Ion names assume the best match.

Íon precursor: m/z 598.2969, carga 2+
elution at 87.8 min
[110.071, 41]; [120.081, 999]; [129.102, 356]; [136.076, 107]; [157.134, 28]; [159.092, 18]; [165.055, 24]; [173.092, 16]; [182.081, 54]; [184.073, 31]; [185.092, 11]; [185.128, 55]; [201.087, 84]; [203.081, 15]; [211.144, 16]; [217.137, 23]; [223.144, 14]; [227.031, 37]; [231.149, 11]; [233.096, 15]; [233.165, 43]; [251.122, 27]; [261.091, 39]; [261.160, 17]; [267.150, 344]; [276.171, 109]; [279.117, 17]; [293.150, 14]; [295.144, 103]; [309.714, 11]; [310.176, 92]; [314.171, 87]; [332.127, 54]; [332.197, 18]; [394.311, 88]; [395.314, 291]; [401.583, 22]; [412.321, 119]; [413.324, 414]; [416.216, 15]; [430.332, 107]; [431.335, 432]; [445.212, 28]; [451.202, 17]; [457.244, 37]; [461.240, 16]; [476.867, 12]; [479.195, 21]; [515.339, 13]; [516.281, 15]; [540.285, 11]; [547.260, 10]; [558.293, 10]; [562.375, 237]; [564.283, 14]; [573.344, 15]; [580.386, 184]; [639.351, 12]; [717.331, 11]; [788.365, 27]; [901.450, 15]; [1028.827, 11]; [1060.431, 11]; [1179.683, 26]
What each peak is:
182.081  y1
310.176  y2
457.244  y3
717.331  y5
788.365  y6
901.450  y7
295.144  b2
293.150  y2-NH3
267.150  a2
314.171  int(LAE)
332.127  int(AEM)
332.197  int(FLA)
445.212  int(LAEM)
461.240  int(FLAE)
479.195  int(AEMF)
120.081  imm. F
136.076  imm. Y
First choice: FFLAEMFKY (prob. 99%)
Modified residues: none | Formula: C61H82N10O13S | Intensity explained: 39% | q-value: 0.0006 | Organism: Homo sapiens | Precursor neutral mass: 1194.579 Da | Stretches of unproven order: E5-M6

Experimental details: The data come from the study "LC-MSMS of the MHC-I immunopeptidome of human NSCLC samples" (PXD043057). Taxon: Homo sapiens. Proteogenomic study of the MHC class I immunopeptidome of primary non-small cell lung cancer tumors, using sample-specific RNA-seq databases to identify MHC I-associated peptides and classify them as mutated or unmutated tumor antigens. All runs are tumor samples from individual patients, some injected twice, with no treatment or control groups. The sample: material: lung tumor tissue; clinical group: non-small cell lung carcinoma; extract: MHC class I immunoprecipitation (W6/32), eluted peptides. The samples were not digested with a protease. The data come from orbitrap.